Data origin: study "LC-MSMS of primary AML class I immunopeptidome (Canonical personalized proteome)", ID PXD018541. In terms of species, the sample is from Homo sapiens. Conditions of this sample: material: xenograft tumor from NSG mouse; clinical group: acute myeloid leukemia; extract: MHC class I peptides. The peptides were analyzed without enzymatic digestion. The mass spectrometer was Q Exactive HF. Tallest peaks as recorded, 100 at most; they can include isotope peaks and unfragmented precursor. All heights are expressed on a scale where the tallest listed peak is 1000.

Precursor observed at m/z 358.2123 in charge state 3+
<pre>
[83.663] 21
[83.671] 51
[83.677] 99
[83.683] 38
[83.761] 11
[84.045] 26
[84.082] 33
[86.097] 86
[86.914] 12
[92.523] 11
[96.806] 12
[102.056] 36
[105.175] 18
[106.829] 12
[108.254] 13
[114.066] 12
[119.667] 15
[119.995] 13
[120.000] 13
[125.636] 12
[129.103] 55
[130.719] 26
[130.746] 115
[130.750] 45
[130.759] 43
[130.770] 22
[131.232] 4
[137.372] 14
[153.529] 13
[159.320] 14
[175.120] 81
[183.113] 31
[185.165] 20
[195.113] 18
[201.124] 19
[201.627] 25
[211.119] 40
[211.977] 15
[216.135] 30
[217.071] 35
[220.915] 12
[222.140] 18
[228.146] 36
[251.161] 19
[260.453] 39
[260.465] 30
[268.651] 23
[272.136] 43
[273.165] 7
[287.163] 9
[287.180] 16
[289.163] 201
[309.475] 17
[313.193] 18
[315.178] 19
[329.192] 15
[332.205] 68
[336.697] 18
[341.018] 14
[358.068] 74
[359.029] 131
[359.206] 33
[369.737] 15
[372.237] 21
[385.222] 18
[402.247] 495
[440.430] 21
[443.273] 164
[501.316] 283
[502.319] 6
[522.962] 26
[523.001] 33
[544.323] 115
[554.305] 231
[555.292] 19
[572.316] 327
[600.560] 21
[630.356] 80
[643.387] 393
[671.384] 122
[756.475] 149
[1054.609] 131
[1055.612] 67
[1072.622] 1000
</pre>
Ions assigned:
1072.622,precursor
402.247,y3
643.387,a6
572.316,b5
501.316,y4
554.305,b5-18
289.163,y2
443.273,b4
671.384,b6
544.323,a5
86.097,imm. L/I
175.120,y1
630.356,y5
272.136,y2-17
211.119,b2-17
228.146,b2
102.056,imm. E
84.082,imm. K-17
216.135,int SK
84.045,imm. E-18
201.627,y3(2+)
372.237,int RSK
555.292,b5-17
315.178,b3
251.161,y4(2+)
385.222,y3-17
222.140,b4(2+)
287.180,a3
502.319,y4 M+1
Hits:
  ARSKEVINR, 0.99
Precursor mass error: +0.2 ppm
Intensity explained: 69%
Cleavages seen: 7 of 8
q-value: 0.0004
Source protein: Kinesin-like protein KIF22 (KIF22, Q14807)
Position in protein: 363-371
Observed mass: 1071.615 Da
Order taken from the database: A1-R2